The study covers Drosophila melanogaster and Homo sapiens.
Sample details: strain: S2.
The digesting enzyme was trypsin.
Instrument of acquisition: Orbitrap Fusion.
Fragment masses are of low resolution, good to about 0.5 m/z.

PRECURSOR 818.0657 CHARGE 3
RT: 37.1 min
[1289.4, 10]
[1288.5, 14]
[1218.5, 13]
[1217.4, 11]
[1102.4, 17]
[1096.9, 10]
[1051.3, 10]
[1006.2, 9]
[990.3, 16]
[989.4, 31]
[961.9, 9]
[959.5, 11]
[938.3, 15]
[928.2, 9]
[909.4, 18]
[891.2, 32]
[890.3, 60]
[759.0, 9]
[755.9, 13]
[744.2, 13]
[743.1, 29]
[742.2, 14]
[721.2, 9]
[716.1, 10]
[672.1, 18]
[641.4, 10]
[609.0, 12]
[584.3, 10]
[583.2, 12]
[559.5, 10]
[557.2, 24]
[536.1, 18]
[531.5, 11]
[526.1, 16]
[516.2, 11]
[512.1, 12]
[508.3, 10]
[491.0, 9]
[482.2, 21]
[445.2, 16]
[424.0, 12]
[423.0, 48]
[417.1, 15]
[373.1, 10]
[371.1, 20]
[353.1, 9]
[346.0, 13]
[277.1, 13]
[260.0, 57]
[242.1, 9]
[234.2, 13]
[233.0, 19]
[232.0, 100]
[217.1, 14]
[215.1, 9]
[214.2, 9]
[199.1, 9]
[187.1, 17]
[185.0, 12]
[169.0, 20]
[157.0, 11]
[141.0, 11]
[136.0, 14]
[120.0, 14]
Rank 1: C[Carbamidomethyl]VYLVSEEALADLVFADWHSK (near certain)
Elemental formula: C112H166N26O34S; Calculated monoisotopic mass: 2451.1780 Da; Mass error: -1.1 ppm; Bonds covered: 14 of 20; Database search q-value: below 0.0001; Protein match: U5 small nuclear ribonucleoprotein 200 kDa helicase (Brr2, Q9VUV9); Position in protein: 1376-1396; Organism: Drosophila melanogaster
Interpreted peaks: imm(F) = 120.0; imm(Y) = 136.0; a2 = 232.0; b2 = 260.0; y3 = 371.1; b3 = 423.0; b3 isotope = 424.0; b4 = 536.1; y4 = 557.2; b10++ = 583.2; y5 = 672.1; y6 = 743.1; y6 isotope = 744.2; y7 = 890.3; y7 isotope = 891.2; y16++ = 909.4; y8 = 989.4; y8 isotope = 990.3; b9 = 1051.3; y19++ = 1096.9; y9 = 1102.4; y10 = 1217.4; y11 = 1288.5; y11 isotope = 1289.4